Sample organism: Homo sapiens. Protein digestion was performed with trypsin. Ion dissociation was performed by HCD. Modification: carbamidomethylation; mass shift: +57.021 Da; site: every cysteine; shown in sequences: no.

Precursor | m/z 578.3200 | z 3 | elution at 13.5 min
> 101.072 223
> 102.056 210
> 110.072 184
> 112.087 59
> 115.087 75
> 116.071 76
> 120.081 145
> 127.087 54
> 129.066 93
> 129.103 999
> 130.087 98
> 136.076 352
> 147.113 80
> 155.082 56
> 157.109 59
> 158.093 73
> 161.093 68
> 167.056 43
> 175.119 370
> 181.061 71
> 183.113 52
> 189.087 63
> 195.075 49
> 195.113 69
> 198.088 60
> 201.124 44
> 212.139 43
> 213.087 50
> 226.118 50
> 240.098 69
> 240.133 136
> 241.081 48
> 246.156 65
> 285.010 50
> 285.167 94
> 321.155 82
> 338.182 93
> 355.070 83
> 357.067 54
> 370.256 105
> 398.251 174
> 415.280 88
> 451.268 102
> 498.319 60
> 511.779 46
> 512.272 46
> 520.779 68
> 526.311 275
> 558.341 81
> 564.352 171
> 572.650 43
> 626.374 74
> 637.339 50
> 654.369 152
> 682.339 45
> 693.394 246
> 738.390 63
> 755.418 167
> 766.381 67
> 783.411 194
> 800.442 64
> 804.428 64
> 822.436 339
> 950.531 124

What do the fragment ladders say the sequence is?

Precursor at m/z 578.3200 and 3+, hence neutral mass 1731.938 Da.

y ions, from the C-terminus, starting at water plus a proton (19.018):
y1 175.119: +156.101 = R
y2 338.182: +163.063 = Y
y3 451.268: +113.086 = L/I
y4 564.352: +113.084 = L/I
y5 693.394: +129.042 = E
y6 822.436: +129.042 = E
y7 950.531: +128.095 = K
Last y ion to whole peptide (MH+): 782.41 = an open gap

The b series goes from the N-terminus, and its starting value is a proton (1.007):
b2 285.167: +284.160 = tentatively Q + R, order unknown
b3 398.251: +113.084 = L/I
b4 526.311: +128.060 = Q
b5 654.369: +128.058 = Q
b6 783.411: +129.042 = E

What the steps support is <gap 284.160>LQQEKEELLYR; they leave the rest open. Any L could be I.

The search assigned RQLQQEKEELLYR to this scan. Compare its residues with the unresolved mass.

284.160: RQ, 284.160 by calculation
Calculated mass 1731.927 Da; observed 1731.938 Da.

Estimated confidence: 90%
What each peak is:
| m/z | ion |
|---|---|
| 101.072 | Imm-Q |
| 102.056 | Imm-E |
| 112.087 | Imm-R-NH3 |
| 136.076 | Imm-Y |
| 157.109 | y1-H2O+ |
| 158.093 | y1-NH3+ |
| 175.119 | y1+ |
| 285.167 | b2+ |
| 321.155 | y2-NH3+ |
| 338.182 | y2+ |
| 370.256 | a3+ |
| 398.251 | b3+ |
| 451.268 | y3+ |
| 498.319 | a4+ |
| 520.779 | b8++ |
| 526.311 | b4+ |
| 564.352 | y4+ |
| 626.374 | a5+ |
| 637.339 | b5-NH3+ |
| 654.369 | b5+ |
| 693.394 | y5+ |
| 755.418 | a6+ |
| 766.381 | b6-NH3+ |
| 783.411 | b6+ |
| 804.428 | y6-H2O+ |
| 822.436 | y6+ |
| 950.531 | y7+ |